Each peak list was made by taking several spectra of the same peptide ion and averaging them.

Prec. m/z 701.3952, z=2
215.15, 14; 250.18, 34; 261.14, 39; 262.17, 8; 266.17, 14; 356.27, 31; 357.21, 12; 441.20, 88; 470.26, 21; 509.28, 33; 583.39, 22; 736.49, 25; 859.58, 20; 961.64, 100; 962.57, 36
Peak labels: y8 = 961.64; b3 = 441.20; y3-H2O = 356.27; b2-NH3 = 261.14; a2 = 250.18; y8+i = 962.57
Interpretation: YNYLINQL(+6.02)NIK
Assignment confidence: 60%
Other contenders: none found

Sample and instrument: Sampled organism(s): Escherichia coli. Fragmentation type: HCD. Fragment masses are of low resolution, good to about 0.5 m/z.